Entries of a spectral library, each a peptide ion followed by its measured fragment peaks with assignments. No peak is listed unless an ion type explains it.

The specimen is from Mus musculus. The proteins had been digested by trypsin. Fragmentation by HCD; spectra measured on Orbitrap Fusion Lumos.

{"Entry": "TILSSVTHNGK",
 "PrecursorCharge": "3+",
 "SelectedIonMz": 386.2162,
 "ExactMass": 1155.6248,
 "peaks": [[110.071, 246, "H immonium"], [129.102, 144, "y1-H2O"], [130.086, 86, "y1-NH3"], [147.112, 104, "y1"], [173.128, 144, "int. LS-CO"], [187.144, 999, "a2"], [201.123, 95, "int. LS"], [215.138, 124, "b2"], [239.113, 122, "int. TH"], [318.179, 84, "y3"], [371.697, 83, "y7 2+"], [415.213, 101, "y8 2+"], [455.241, 113, "y4"], [556.286, 201, "y5"], [655.352, 76, "y6"], [742.383, 177, "y7"], [829.421, 179, "y8"]]}
Chance of being right: 99%

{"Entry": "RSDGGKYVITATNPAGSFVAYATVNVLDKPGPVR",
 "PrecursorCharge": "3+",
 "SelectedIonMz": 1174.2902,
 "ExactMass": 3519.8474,
 "peaks": [[175.119, 78, "y1"], [226.117, 79, "int. PAG"], [313.150, 66, "int. TNP"], [359.169, 156, "b3"], [525.314, 403, "y5"], [601.306, 83, "b6"], [647.877, 62, "y12 2+"], [653.408, 999, "y6"], [673.843, 63, "b13-NH3 2+"], [682.343, 105, "b13 2+"], [730.872, 56, "b14 2+"], [731.378, 69, "b14 2+ M+1"], [768.432, 147, "y7"], [829.418, 105, "b17-H2O 2+"], [829.917, 130, "b17-NH3 2+"], [838.423, 104, "b17 2+"], [863.433, 164, "b8"], [881.518, 212, "y8"], [902.960, 110, "b18-H2O 2+"], [903.446, 171, "b18-NH3 2+"], [911.964, 125, "b18 2+"], [912.466, 164, "b18 2+ M+1"], [961.491, 158, "b19 2+"], [976.518, 262, "b9"], [980.583, 133, "y9"], [997.014, 174, "b20 2+"], [997.508, 255, "b20 2+ M+1"], [1077.576, 135, "b10"], [1078.557, 147, "b21 2+"], [1094.628, 434, "y10"], [1148.604, 126, "b11"], [1155.591, 81, "b23-H2O 2+"], [1156.077, 103, "b23-NH3 2+"], [1168.619, 256, "precursor-NH3 3+"], [1193.703, 227, "y11"], [1249.650, 148, "b12"], [1294.743, 492, "y12"], [1321.177, 89, "y26-NH3 2+"], [1346.673, 94, "b13-NH3"], [1363.699, 461, "b13"], [1365.770, 599, "y13"], [1528.844, 516, "y14"], [1529.844, 611, "y14 M+1"], [1531.807, 136, "b15"], [1582.854, 143, "y15-NH3"], [1599.874, 621, "y15"], [1600.878, 719, "y15 M+1"], [1990.107, 87, "y19"]]}
Chance of being right: 99%

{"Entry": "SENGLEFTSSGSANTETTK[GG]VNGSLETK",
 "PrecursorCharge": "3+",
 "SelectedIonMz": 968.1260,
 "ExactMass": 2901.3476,
 "peaks": [[172.071, 129, "int. NG"], [189.086, 140, "a2"], [217.080, 277, "b2"], [248.159, 314, "y2"], [285.152, 275, "int. NGL"], [377.201, 192, "y3"], [388.145, 225, "b4"], [414.199, 199, "int. ENGL"], [484.202, 163, "b5-NH3"], [613.250, 147, "b6-NH3"], [630.266, 109, "b6"], [634.332, 337, "y6"], [748.382, 999, "y7"], [847.450, 757, "y8"], [1063.508, 261, "y20 2+"], [1089.583, 437, "y9"], [1137.045, 209, "y21 2+"], [1190.633, 464, "y10"], [1291.671, 527, "y11"], [1420.713, 387, "y12"], [1521.774, 345, "y13"], [1635.792, 275, "y14"]]}
Chance of being right: 99%